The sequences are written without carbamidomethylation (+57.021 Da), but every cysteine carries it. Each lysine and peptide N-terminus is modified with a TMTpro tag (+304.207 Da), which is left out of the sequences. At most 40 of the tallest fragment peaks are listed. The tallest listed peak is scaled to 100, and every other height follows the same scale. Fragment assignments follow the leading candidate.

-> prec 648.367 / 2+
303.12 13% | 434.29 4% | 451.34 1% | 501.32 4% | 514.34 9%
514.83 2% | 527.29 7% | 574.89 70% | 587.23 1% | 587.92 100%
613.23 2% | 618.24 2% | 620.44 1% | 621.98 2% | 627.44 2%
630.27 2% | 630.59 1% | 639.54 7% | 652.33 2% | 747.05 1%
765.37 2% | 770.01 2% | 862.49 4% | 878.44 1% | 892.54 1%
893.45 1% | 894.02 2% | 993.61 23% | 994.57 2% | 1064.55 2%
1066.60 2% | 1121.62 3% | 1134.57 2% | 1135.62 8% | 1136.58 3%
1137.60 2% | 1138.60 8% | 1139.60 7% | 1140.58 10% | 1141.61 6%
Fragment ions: y3 (303.12), b1 (434.29), y5-NH3 (514.34), y6-NH3 (627.44), prec-H2O^2+ (639.54), y8 (862.49), b6 (993.61), b6 isotope (994.57), b8 (1121.62)
First choice: EAFLLDAGR [very high]
Modified residues: only the fixed ones
Elemental formula: C52[13C]7H95N13[15N]2O17
Calculated monoisotopic mass: 1294.7206 Da
Protein: protein-serine/threonine phosphatase (KY5_4151c, A0A291QBT6)
Taxon: Streptomyces formicae
Precursor neutral mass: 1294.719 Da

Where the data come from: Organism(s): Streptomyces formicae. Conditions of this sample: material: whole-cell biomass; medium: SFM agar; time: 5 days growth. Proteins were cut into peptides with trypsin. Note that the data were acquired on Orbitrap Eclipse with CID fragmentation. MS2 resolution: low (0.5 m/z tolerance).